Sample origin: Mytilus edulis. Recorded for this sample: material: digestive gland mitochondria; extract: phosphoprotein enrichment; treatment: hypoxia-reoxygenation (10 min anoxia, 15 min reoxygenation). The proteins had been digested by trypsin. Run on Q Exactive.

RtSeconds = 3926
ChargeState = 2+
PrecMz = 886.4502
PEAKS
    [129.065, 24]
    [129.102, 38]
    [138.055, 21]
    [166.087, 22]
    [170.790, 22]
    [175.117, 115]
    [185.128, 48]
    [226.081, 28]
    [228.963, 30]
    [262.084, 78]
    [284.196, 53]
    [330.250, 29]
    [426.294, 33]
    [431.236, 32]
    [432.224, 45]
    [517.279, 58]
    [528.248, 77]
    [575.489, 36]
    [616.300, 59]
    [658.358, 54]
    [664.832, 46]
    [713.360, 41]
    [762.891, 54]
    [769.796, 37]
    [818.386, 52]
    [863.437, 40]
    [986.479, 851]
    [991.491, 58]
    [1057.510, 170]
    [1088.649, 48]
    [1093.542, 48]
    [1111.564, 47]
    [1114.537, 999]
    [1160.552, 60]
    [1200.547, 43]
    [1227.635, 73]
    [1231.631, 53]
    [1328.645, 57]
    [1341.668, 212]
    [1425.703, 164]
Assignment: LAVM[Oxidation]NIGAPAC[Carbamidomethyl]GANAAVR [very strong]
Modified residues: oxidation on M4 and carbamidomethylation on C11 | Elemental formula: C73H126N24O23S2 | Calculated mass: 1770.8869 Da | Mass error: -0.6 ppm | Matched intensity: 70% | Cleavages seen: 10 of 17 | Residues whose order the peaks leave open: L1-A2, P9-A10, G12-V17
Interpreted peaks: 1114.537 b11 | 986.479 y10 | 1341.668 y14 | 1057.510 y11 | 175.117 y1 | 262.084 internal M[Oxidation]N | 528.248 b5-17 | 1227.635 y13 | 658.358 b6 | 284.196 b3 | 818.386 y8 | 185.128 b2 | 431.236 b4 | 129.065 internal GA